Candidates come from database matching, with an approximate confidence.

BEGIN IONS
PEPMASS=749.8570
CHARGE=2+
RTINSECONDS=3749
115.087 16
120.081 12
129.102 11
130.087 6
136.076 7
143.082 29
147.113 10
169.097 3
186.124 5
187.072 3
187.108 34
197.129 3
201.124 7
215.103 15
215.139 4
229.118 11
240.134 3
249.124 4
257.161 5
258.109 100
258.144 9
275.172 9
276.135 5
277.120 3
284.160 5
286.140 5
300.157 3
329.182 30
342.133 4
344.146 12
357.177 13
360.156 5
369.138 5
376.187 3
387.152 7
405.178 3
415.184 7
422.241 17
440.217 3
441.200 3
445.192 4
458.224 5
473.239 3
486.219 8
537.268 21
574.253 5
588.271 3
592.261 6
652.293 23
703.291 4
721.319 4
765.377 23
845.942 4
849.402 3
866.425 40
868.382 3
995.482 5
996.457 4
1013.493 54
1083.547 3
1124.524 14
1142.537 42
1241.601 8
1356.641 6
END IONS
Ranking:
- AADVEFTLDDFQK - high, 99%
Modified residues: none | Elemental formula: C67H99N15O24 | Calculated mass: 1497.6987 Da | Precursor error: +0.5 ppm | Explained intensity: 87% | Precursor neutral mass: 1497.699 Da
Assignments: b3 = 258.11, y8 = 1013.49, y9 = 1142.54, y7 = 866.43, internal DV-CO = 187.11, a4 = 329.18, b2 = 143.08, y6 = 765.38, y5 = 652.29, y4 = 537.27, y3 = 422.24, a2 = 115.09, internal DV = 215.10, y9-H2O = 1124.52, b4 = 357.18, Imm-F = 120.08, internal DVE = 344.15, internal VE = 229.12, y1-H2O = 129.10, y1 = 147.11, y2-NH3 = 258.14, y2 = 275.17, y10 = 1241.60, b5 = 486.22, internal VE-CO = 201.12, internal ADVE = 415.18, y11 = 1356.64, y1-NH3 = 130.09, y8-H2O = 995.48, y2-H2O = 257.16, a5 = 458.22, internal FQ = 276.14, internal ADV = 286.14, internal TLDD = 445.19, internal TL = 215.14, internal FT = 249.12, internal TL-H2O = 197.13, internal VEF = 376.19, internal AD = 187.07, internal EF = 277.12, y7-NH3 = 849.40

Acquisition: The sample under study is from Maribacter sp. MAR_2009_72. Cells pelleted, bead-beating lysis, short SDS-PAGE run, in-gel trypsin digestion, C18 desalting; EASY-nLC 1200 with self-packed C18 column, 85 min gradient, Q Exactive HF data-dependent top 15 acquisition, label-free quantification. Digestion of the proteins employed trypsin. Fragmentation was carried out by HCD, with Q Exactive HF as the instrument.